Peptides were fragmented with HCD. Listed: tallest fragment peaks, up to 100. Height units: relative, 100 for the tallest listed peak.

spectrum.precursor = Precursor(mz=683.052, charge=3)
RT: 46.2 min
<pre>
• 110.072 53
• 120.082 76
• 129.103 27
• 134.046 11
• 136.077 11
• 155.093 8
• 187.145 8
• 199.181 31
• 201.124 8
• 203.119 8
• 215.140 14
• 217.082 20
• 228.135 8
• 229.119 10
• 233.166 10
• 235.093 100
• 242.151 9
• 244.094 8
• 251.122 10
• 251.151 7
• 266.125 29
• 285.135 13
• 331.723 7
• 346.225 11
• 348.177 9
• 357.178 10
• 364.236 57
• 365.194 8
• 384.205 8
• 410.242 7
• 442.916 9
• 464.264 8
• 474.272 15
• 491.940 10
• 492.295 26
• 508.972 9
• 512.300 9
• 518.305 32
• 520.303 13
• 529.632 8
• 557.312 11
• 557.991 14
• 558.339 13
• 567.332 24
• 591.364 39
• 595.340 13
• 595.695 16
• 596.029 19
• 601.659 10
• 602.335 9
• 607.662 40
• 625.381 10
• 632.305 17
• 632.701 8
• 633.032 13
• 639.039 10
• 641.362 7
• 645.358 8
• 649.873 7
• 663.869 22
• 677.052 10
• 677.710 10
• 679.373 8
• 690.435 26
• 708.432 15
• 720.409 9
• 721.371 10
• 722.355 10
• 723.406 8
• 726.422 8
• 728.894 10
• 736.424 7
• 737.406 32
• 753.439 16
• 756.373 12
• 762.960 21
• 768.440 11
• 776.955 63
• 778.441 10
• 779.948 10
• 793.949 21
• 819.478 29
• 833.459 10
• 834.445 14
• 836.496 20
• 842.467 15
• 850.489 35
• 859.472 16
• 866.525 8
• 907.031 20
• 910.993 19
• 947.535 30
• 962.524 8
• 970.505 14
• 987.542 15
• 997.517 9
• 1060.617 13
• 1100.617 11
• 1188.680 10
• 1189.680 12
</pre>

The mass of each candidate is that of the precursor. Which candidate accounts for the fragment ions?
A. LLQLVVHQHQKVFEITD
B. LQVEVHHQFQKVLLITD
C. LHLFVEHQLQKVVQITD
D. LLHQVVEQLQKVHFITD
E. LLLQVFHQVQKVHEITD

LLHQVVEQLQKVHFITD, candidate D.

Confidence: 0.99
Fragment ions: 110.072 imm. H, 120.082 imm. F, 134.046 y1, 187.145 int. IT-CO, 199.181 a2, 201.124 int. VE-CO, 215.140 int. IT, 217.082 y2-H2O, 228.135 int. QV, 229.119 int. VE, 235.093 y2, 242.151 int. QL, 251.151 int. LH, 266.125 int. HQ, 285.135 int. HF, 346.225 b3-H2O, 348.177 y3, 357.178 int. VEQ, 364.236 b3, 365.194 int. HQV, 384.205 int. VHF, 410.242 b7^2, 464.264 int. HQVV, 474.272 b8^2, 492.295 b4, 512.300 int. KVHF, 591.364 b5, 607.662 y15^3, 632.305 y5, 645.358 y16^3, 677.052 p-H2O^3, 690.435 b6, 708.432 b12^2, 728.894 y12^2, 768.440 b13-NH3^2, 776.955 b13^2, 819.478 b7, 833.459 y14-H2O^2, 842.467 y14^2, 850.489 b14^2, 859.472 y7, 907.031 b15^2, 910.993 y15^2, 947.535 b8, 970.505 y8-NH3, 1060.617 b9, 1100.617 y9, 1188.680 b10, 1189.680 b10 iso1